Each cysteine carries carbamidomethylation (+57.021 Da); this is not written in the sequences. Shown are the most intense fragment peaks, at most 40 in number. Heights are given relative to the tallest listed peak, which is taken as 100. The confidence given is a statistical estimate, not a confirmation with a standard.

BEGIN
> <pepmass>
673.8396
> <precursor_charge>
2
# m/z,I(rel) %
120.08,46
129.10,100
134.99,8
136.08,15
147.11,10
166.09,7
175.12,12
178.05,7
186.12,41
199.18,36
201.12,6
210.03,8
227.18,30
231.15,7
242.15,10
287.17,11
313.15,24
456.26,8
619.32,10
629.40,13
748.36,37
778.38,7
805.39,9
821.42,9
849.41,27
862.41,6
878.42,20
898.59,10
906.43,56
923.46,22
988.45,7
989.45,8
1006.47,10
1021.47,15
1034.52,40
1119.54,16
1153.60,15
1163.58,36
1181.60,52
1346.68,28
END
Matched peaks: 120.08 imm. F, 136.08 imm. Y, 166.09 y1, 186.12 int(GK), 287.17 int(TGK), 313.15 y2, 456.26 b4, 619.32 b5, 748.36 b6, 821.42 a7, 849.41 b7, 906.43 b8, 1034.52 b9, 1153.60 a10, 1163.58 b10-H2O, 1181.60 b10, 1346.68 parent
Proposed peptide: RGEIYETGKFF
Confidence: 99%
Runners-up: none close
Modifications: none; Formula: C63H91N15O18; Monoisotopic mass: 1345.6667 Da; Intensity explained: 55%; Cleavages seen: 7 of 10; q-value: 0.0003; Species: Saccharomyces cerevisiae

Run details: Species listed for the study: Chlamydomonas reinhardtii and Saccharomyces cerevisiae. Conditions of this sample: material: cell lysate; medium: full medium with 2% glucose; extract: GFP-Trap co-immunoprecipitation, on-bead tryptic digest. Protease used: trypsin. The mass spectrometer was Q Exactive HF. Where isotope peaks gave a fragment's charge, it was converted to its singly charged m/z.